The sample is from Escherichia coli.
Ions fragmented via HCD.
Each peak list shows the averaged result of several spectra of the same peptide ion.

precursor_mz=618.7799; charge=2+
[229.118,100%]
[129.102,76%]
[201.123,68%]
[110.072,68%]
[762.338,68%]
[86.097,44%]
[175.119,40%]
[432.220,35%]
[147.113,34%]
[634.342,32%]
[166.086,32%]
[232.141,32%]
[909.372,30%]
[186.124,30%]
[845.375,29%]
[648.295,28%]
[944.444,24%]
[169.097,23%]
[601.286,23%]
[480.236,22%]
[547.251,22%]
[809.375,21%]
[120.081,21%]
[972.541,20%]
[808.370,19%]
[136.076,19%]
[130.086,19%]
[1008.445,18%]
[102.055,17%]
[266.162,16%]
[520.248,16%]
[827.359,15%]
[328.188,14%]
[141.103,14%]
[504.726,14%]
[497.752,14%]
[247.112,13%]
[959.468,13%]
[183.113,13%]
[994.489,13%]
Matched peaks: 175.119 is y(1), 232.141 is y(2), 432.220 is y(4), 547.251 is y(5), 648.295 is y(6), 762.338 is y(7), 909.372 is y(8), 1008.445 is y(9), 504.726 is y(9)++, 229.118 is b(2), 328.188 is b(3), 845.375 is y(8)-CH4SO, 944.444 is y(9)-CH4SO, 201.123 is a(2), 247.112 is int. VM(+15.99), 102.055 is immonium E
Peptide matches:
#1 VEVM(+15.99)NTDAEGR (99%)
Species: Escherichia coli | Stretches of unproven order: V1-E2, A8-E9